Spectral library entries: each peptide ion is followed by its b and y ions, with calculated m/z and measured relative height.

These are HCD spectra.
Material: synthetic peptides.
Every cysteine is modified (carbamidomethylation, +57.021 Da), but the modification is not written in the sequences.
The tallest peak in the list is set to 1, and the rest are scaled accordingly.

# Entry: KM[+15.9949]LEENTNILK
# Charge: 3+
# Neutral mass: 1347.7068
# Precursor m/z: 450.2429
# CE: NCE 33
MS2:
1. peak 147.113 1.000 y1
2. peak 195.114 0.157 b3++
3. peak 244.166 0.026 y4++
4. peak 260.197 0.678 y2
5. peak 276.138 0.198 b2
6. peak 373.281 0.258 y3
7. peak 389.222 0.418 b3
8. peak 487.324 0.352 y4
9. peak 518.264 0.321 b4
10. peak 588.372 0.311 y5
11. peak 647.307 0.211 b5
12. peak 702.414 0.194 y6
13. peak 761.350 0.119 b6

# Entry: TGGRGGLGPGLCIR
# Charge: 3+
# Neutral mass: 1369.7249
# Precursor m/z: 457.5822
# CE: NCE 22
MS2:
1. peak 159.076 0.034 b2
2. peak 175.119 0.022 y1
3. peak 224.620 0.014 y3++
4. peak 281.163 0.031 y4++
5. peak 288.203 0.033 y2
6. peak 300.167 0.023 b7++
7. peak 309.673 0.003 y5++
8. peak 328.677 0.061 b8++
9. peak 358.200 1.000 y6++
10. peak 377.204 0.048 b9++
11. peak 386.710 0.344 y7++
12. peak 405.714 0.075 b10++
13. peak 429.220 0.009 b5
14. peak 443.252 0.008 y8++
15. peak 448.234 0.243 y3
16. peak 462.257 0.043 b11++
17. peak 486.242 0.027 b6
18. peak 542.272 0.009 b12++
19. peak 561.318 0.115 y4
20. peak 598.814 0.005 b13++
21. peak 599.326 0.264 b7
22. peak 606.835 0.153 y12++
23. peak 618.339 0.380 y5
24. peak 635.346 0.253 y13++
25. peak 656.347 0.611 b8
26. peak 715.392 0.195 y6
27. peak 772.413 0.059 y7
28. peak 810.422 0.068 b10
29. peak 923.506 0.010 b11

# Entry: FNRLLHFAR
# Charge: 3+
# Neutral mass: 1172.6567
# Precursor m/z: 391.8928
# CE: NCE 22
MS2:
1. peak 175.119 0.119 y1
2. peak 197.116 0.023 y3++
3. peak 209.614 0.025 b3++
4. peak 246.156 0.271 y2
5. peak 262.119 0.019 b2
6. peak 265.645 1.000 y4++
7. peak 322.187 0.053 y5++
8. peak 322.698 0.061 b5++
9. peak 378.729 0.023 y6++
10. peak 391.227 0.768 b6++
11. peak 393.224 0.989 y3
12. peak 418.220 0.081 b3
13. peak 456.780 0.091 y7++
14. peak 464.761 0.074 b7++
15. peak 500.280 0.020 b8++
16. peak 513.801 0.363 y8++
17. peak 530.283 0.385 y4
18. peak 531.304 0.232 b4
19. peak 643.367 0.026 y5
20. peak 644.388 0.357 b5
21. peak 756.452 0.004 y6
22. peak 781.447 0.028 b6

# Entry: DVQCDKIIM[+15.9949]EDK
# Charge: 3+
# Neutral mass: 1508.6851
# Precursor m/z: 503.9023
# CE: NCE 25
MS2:
1. peak 147.113 0.044 y1
2. peak 215.103 0.270 b2
3. peak 262.140 0.053 y2
4. peak 269.613 0.005 y4++
5. peak 326.155 0.032 y5++
6. peak 343.161 0.038 b3
7. peak 373.661 0.008 b6++
8. peak 382.697 0.011 y6++
9. peak 391.182 0.018 y3
10. peak 430.203 0.005 b7++
11. peak 446.744 0.027 y7++
12. peak 504.258 0.119 y8++
13. peak 538.218 0.108 y4
14. peak 584.273 0.511 y9++
15. peak 618.219 0.009 b5
16. peak 624.784 0.002 b10++
17. peak 648.302 1.000 y10++
18. peak 651.302 0.107 y5
19. peak 697.836 0.017 y11++
20. peak 746.314 0.023 b6
21. peak 764.386 0.033 y6
22. peak 859.398 0.035 b7
23. peak 892.481 0.010 y7
24. peak 972.482 0.002 b8
25. peak 1007.508 0.008 y8
26. peak 1167.538 0.002 y9

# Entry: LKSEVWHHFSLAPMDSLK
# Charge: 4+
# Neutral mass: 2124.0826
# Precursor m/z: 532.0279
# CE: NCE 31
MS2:
1. peak 147.113 0.167 y1
2. peak 242.186 0.088 b2
3. peak 260.197 0.058 y2
4. peak 345.678 0.914 y6++
5. peak 347.229 0.109 y3
6. peak 381.197 0.040 y7++
7. peak 417.880 0.146 b10+++
8. peak 462.256 0.187 y4
9. peak 509.267 0.081 b8++
10. peak 582.801 0.097 b9++
11. peak 593.296 0.314 y5
12. peak 626.317 0.618 b10++
13. peak 682.859 0.361 b11++
14. peak 690.349 1.000 y6
15. peak 691.848 0.045 y12++
16. peak 718.378 0.295 b12++
17. peak 761.386 0.074 y7
18. peak 874.470 0.020 y8
19. peak 880.468 0.071 b7

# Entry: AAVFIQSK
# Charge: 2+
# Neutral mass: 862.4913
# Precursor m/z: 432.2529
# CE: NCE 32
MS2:
1. peak 143.081 0.379 b2
2. peak 147.113 0.044 y1
3. peak 234.145 0.279 y2
4. peak 242.150 0.224 b3
5. peak 311.682 0.023 y5++
6. peak 362.203 0.333 y3
7. peak 389.218 0.157 b4
8. peak 475.287 0.567 y4
9. peak 622.356 1.000 y5
10. peak 721.424 0.339 y6
11. peak 792.461 0.072 y7

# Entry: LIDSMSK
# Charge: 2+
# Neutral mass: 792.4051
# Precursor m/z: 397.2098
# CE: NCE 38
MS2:
1. peak 147.113 0.399 y1
2. peak 227.175 0.027 b2
3. peak 234.145 1.000 y2
4. peak 365.185 0.202 y3
5. peak 452.217 0.334 y4
6. peak 567.244 0.363 y5
7. peak 680.328 0.101 y6

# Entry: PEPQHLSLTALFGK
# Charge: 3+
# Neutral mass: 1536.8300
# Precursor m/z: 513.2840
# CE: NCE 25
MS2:
1. peak 147.113 0.021 y1
2. peak 204.134 0.053 y2
3. peak 227.103 0.412 b2
4. peak 268.166 0.002 y5++
5. peak 295.140 0.195 b5++
6. peak 318.689 0.009 y6++
7. peak 351.203 0.052 y3
8. peak 351.682 0.234 b6++
9. peak 375.231 0.004 y7++
10. peak 395.198 0.121 b7++
11. peak 451.740 0.039 b8++
12. peak 452.214 0.023 b4
13. peak 464.287 0.028 y4
14. peak 475.289 0.026 y9++
15. peak 502.264 0.028 b9++
16. peak 535.324 0.049 y5
17. peak 537.783 0.069 b10++
18. peak 543.819 0.078 y10++
19. peak 589.273 0.132 b5
20. peak 594.325 0.025 b11++
21. peak 607.848 0.013 y11++
22. peak 636.372 0.100 y6
23. peak 656.375 1.000 y12++
24. peak 667.859 0.004 b12++
25. peak 696.370 0.004 b13++
26. peak 702.357 0.005 b6
27. peak 720.896 0.064 y13++
28. peak 749.456 0.063 y7
29. peak 789.389 0.006 b7
30. peak 836.488 0.227 y8
31. peak 949.572 0.043 y9
32. peak 1086.631 0.028 y10
33. peak 1187.642 0.005 b11

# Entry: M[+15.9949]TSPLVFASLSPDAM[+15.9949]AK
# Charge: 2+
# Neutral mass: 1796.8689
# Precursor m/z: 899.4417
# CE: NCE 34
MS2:
1. peak 147.113 0.297 y1
2. peak 218.150 0.102 y2
3. peak 249.090 1.000 b2
4. peak 336.122 0.210 b3
5. peak 365.185 0.138 y3
6. peak 433.175 0.072 b4
7. peak 436.222 0.204 y4
8. peak 546.259 0.170 b5
9. peak 645.328 0.131 b6
10. peak 648.302 0.530 y6
11. peak 735.334 0.400 y7
12. peak 848.418 0.142 y8
13. peak 935.450 0.379 y9
14. peak 1006.487 0.370 y10
15. peak 1153.556 0.409 y11
16. peak 1252.624 0.117 y12
17. peak 1462.761 0.196 y14